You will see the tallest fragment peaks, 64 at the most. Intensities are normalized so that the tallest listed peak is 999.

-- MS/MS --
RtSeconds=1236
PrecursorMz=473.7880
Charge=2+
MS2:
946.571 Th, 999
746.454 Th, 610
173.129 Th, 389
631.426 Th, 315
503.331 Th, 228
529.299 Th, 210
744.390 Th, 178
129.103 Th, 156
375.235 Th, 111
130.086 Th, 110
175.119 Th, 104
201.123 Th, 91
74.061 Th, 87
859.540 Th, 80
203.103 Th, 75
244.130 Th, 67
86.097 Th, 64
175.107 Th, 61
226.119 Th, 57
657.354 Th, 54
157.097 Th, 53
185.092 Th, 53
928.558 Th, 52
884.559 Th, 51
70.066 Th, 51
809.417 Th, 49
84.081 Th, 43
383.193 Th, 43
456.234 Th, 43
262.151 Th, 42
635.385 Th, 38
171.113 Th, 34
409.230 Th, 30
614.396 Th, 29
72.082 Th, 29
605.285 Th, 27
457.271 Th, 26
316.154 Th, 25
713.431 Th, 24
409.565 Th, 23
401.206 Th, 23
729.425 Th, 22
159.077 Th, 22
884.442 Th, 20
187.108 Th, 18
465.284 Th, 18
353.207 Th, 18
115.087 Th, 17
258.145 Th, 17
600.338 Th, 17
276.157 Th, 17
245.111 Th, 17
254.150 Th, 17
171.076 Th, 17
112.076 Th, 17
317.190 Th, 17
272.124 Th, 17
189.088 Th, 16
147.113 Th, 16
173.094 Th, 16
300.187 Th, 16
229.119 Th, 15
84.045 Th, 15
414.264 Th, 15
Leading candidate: SIDKKISR
Conf.: confident, 99%
Modifications: none; Formula: C40H75N13O13; Theoretical neutral mass: 945.5607 Da; Bond coverage: 7 of 7; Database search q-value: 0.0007; Source protein: Charged multivesicular body protein 5 (CHMP5, Q9NZZ3); Position in protein: 30-37; Neutral mass: 945.561 Da; Stretches of unproven order: none
Interpreted peaks:
immonium K-17	84.081
immonium L/I	86.097
a2	173.129
y1	175.119
b2	201.123
internal-ID	229.119
internal-DK	244.130
y2	262.151
b3	316.154
y3	375.235
y4	503.331
y5-17	614.396
y5	631.426
y6-17	729.425
y6	746.454
y7	859.540
parent	946.571

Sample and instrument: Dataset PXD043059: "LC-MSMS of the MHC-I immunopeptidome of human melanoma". The sample analysed here came from Homo sapiens. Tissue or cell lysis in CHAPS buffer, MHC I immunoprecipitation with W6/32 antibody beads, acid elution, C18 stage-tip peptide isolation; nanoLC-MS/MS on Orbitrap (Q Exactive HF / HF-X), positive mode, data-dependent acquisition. Recorded for this sample: extract: MHC class I immunoprecipitated peptides. Enzyme: none (no digestion step).